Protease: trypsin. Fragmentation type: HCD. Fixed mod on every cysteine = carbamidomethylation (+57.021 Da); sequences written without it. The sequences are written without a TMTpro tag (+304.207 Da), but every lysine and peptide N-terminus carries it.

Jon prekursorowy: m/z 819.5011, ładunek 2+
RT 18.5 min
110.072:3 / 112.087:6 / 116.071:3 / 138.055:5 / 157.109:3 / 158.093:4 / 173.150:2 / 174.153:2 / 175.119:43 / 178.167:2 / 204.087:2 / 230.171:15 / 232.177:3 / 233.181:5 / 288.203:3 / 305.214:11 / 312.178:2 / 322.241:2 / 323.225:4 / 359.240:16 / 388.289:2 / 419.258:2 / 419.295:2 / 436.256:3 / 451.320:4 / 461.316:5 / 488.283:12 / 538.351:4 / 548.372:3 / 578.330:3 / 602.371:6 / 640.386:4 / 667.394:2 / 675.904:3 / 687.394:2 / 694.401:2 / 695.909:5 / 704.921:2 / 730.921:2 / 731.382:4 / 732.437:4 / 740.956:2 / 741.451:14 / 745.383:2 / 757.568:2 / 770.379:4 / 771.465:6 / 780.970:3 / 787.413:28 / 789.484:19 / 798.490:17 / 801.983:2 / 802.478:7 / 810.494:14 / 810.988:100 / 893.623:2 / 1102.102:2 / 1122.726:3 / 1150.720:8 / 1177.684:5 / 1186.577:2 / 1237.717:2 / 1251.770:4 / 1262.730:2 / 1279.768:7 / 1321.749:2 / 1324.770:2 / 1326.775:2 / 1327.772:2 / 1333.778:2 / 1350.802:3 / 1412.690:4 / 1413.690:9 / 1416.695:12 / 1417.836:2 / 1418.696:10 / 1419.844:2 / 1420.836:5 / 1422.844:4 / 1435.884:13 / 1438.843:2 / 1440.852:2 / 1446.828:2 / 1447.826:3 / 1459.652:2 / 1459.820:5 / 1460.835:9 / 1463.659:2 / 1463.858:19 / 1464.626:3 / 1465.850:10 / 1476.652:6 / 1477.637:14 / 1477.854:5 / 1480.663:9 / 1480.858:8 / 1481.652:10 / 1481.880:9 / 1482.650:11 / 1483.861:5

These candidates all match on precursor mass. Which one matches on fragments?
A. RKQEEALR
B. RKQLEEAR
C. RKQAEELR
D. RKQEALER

Option A, RKQEEALR. Matched b and y ions per candidate: 13 for A, 7 for B, 10 for C and 9 for D.

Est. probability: 99%
Fragment ions:
810.988,precursor-NH3^2
175.119,y1
359.240,y3
810.494,precursor-H2O^2
488.283,y4
305.214,whole tag
1150.720,b4
1279.768,b5
112.087,imm(R-NH3)
461.316,b1
1177.684,y7
640.386,b5^2
158.093,y1-NH3
1251.770,a5
288.203,y2
1122.726,a4
675.904,b6^2
157.109,y1-H2O
1350.802,b6
745.383,y6
667.394,b6-NH3^2
1333.778,b6-NH3
893.623,b2
1262.730,b5-NH3